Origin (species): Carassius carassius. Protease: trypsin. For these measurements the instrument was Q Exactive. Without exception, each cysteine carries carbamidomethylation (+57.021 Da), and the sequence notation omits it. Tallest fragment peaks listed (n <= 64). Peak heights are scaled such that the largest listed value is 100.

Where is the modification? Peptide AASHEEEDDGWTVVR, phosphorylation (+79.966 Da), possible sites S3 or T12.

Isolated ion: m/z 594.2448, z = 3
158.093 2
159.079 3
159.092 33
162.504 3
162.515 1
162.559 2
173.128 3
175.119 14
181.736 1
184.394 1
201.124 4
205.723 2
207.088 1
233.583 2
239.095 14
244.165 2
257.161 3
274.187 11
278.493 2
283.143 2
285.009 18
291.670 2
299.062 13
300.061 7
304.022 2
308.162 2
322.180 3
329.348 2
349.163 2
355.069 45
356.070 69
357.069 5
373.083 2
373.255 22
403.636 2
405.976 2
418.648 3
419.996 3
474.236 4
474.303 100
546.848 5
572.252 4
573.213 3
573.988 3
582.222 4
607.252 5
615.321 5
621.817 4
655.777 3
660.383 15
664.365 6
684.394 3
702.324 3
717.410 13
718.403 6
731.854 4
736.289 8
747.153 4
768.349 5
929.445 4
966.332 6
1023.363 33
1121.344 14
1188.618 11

The ions y4 at 474.303, y5 at 660.383 and b10 at 1121.344 fit S3 and not T12. The answer is S3, corresponding to AAS[Phospho]HEEEDDGWTVVR.

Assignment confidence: 0.99
Peak labels: y1 (175.119); y2 (274.187); y3 (373.255); y4 (474.303); y5 (660.383); y6 (717.410); y8(2+) (474.236); b10 (1121.344); y1-NH3 (158.093); y2-NH3 (257.161); y5-NH3(2+) (322.180); y8-H2O (929.445); b4-H3PO4 (349.163); b6-H3PO4 (607.252); b7-H3PO4 (736.289); b9-H3PO4 (966.332); b10-H3PO4 (1023.363); int. TV-CO (173.128); int. TV (201.124); immonium W (159.092)